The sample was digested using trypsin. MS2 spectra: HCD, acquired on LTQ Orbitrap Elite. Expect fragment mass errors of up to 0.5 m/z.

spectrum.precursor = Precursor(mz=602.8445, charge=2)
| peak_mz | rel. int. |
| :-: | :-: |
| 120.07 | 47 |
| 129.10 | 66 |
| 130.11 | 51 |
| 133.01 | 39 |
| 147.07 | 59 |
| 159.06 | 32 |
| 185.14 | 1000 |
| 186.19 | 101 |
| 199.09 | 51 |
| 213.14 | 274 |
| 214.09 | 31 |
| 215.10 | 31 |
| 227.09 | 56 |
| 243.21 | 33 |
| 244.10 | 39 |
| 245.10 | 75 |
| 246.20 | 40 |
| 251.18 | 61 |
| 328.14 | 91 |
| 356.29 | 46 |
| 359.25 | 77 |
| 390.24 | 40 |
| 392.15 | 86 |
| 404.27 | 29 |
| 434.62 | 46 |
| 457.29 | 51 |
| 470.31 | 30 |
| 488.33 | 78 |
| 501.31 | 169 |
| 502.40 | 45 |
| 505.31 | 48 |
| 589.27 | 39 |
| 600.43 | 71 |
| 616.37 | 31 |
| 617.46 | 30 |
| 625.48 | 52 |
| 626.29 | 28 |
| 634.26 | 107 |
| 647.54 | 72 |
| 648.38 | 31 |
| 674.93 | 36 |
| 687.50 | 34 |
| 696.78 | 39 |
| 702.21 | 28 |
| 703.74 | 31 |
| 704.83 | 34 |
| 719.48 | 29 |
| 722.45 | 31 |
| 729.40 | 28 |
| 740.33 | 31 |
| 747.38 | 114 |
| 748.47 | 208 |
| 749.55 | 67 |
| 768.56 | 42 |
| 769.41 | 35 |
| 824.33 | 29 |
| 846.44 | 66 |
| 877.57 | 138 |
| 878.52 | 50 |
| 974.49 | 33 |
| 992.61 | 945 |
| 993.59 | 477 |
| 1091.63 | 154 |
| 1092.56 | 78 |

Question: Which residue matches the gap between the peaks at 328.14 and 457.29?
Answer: Here the gap is 129.15, a match for glutamate (E) with its residue mass of 129.04.

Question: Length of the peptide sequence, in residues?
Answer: The peptide has 10 residues.

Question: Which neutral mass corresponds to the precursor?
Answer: Mass (neutral) 1203.674 Da, computed as (m/z − 1.00728) × 2.

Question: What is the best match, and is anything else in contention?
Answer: LVDEFLELVK
Reliability: 0.99
Not ruled out: nothing close

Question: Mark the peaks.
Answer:
120.07  imm F
129.10  y1-H2O
147.07  y1
185.14  a2
213.14  b2
246.20  y2
328.14  b3
359.25  y3
457.29  b4
470.31  y4-H2O
488.33  y4
748.47  y6
749.55  y6 13C
846.44  b7
877.57  y7
878.52  y7 13C
974.49  y8-H2O
992.61  y8
993.59  y8 13C
1091.63  y9
1092.56  y9 13C

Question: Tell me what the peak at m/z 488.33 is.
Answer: Identity of m/z 488.33: y4 - the last 4 residues (ELVK), charge 1+.